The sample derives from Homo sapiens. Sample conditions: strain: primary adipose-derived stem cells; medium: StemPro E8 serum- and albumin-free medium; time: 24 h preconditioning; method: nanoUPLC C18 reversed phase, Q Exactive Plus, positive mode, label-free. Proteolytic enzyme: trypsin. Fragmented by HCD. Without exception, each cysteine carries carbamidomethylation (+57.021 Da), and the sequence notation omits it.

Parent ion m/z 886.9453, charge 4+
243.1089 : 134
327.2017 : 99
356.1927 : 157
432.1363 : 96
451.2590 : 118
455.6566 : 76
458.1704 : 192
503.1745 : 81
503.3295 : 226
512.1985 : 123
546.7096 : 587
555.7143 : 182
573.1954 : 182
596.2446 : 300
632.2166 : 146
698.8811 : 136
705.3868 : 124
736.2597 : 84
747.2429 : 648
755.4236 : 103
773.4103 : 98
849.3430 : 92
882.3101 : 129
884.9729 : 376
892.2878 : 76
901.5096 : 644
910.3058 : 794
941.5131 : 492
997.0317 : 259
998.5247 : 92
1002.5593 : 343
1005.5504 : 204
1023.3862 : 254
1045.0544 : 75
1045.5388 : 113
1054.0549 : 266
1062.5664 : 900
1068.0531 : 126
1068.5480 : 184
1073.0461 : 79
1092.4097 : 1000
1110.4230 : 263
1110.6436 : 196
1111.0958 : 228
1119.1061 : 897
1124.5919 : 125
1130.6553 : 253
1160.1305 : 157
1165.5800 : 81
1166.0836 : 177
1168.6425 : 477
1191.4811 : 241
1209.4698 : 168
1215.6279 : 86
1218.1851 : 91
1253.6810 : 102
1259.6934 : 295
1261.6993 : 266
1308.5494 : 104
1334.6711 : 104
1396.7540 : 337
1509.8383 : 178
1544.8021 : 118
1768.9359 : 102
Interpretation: [Carbamyl]-MPCAEDYLSVVLNQLCVLHEKTPVSDRVTK
Confidence: very high, 99%
Other contenders: -
PTMs: carbamylation on the N-terminus
Calculated mass: 3543.7524 Da
Precursor mass error: -0.1 ppm
Matched intensity: 77%
Source protein: Albumin (ALB, P02768)
Residues: 470-499
Neutral mass: 3543.752 Da
Marked peaks:
243.1089 : 134 <int(NQ)>
327.2017 : 99 <int(VLN)>
356.1927 : 157 <int(LNQ)>
432.1363 : 96 <b3>
451.2590 : 118 <y8^2>
455.6566 : 76 <unassigned>
458.1704 : 192 <int(PCAE)>
503.1745 : 81 <b4>
503.3295 : 226 <y4>
512.1985 : 123 <unassigned>
546.7096 : 587 <unassigned>
555.7143 : 182 <unassigned>
573.1954 : 182 <int(PCAED)>
596.2446 : 300 <unassigned>
632.2166 : 146 <b5>
698.8811 : 136 <y12^2>
705.3868 : 124 <y6>
736.2597 : 84 <int(PCAEDY)>
747.2429 : 648 <b6>
755.4236 : 103 <y13^2>
773.4103 : 98 <unassigned>
849.3430 : 92 <unassigned>
882.3101 : 129 <a7>
884.9729 : 376 <y15^2>
892.2878 : 76 <b7-H2O>
901.5096 : 644 <y8>
910.3058 : 794 <b7>
941.5131 : 492 <y16^2>
997.0317 : 259 <y17-NH3^2>
998.5247 : 92 <unassigned>
1002.5593 : 343 <y9>
1005.5504 : 204 <y17^2>
1023.3862 : 254 <b8>
1045.0544 : 75 <unassigned>
1045.5388 : 113 <unassigned>
1054.0549 : 266 <y18-NH3^2>
1062.5664 : 900 <y18^2>
1068.0531 : 126 <unassigned>
1068.5480 : 184 <unassigned>
1073.0461 : 79 <unassigned>
1092.4097 : 1000 <b9-H2O>
1110.4230 : 263 <b9>
1110.6436 : 196 <unassigned>
1111.0958 : 228 <unassigned>
1119.1061 : 897 <y19^2>
1124.5919 : 125 <unassigned>
1130.6553 : 253 <y10>
1160.1305 : 157 <y20-NH3^2>
1165.5800 : 81 <unassigned>
1166.0836 : 177 <unassigned>
1168.6425 : 477 <y20^2>
1191.4811 : 241 <b10-H2O>
1209.4698 : 168 <unassigned>
1215.6279 : 86 <unassigned>
1218.1851 : 91 <y21^2>
1253.6810 : 102 <unassigned>
1259.6934 : 295 <y11>
1261.6993 : 266 <y22^2>
1308.5494 : 104 <b11>
1334.6711 : 104 <unassigned>
1396.7540 : 337 <y12>
1509.8383 : 178 <y13>
1544.8021 : 118 <unassigned>
1768.9359 : 102 <y15>